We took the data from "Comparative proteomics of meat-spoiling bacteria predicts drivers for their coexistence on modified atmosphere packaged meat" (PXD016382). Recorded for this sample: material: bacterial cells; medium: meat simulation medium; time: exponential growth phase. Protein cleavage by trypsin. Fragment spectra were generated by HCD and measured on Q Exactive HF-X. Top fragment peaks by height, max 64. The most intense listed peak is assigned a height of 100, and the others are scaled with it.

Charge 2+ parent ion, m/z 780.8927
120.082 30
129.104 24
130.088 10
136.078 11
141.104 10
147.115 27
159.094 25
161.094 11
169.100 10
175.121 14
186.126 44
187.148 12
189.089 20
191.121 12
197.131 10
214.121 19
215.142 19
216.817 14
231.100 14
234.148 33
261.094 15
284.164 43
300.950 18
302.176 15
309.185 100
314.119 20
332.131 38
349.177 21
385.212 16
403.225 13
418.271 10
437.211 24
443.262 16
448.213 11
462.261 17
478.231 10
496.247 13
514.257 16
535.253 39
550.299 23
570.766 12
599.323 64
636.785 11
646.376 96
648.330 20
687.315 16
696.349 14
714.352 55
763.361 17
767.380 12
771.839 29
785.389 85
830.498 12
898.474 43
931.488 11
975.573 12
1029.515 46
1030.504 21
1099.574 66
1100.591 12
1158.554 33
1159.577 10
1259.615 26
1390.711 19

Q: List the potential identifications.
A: TSLTEMLAN(+0.98)HLDSK, 0.99

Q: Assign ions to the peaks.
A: y1 = 147.115, y2 = 234.148, y3 = 349.177, y4 = 462.261, y5 = 599.323, y6 = 714.352, y7 = 785.389, y8 = 898.474, y9 = 1029.515, y10 = 1158.554, y11 = 1259.615, b2 = 189.089, b3 = 302.176, b4 = 403.225, y1-H2O = 129.104, y1-NH3 = 130.088, y7-H2O = 767.380, b3-H2O = 284.164, b4-H2O = 385.212, b5-H2O = 514.257, a2 = 161.094

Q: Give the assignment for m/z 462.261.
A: What appears at m/z 462.261 is y4, namely the last 4 residues (LDSK), charge 1+.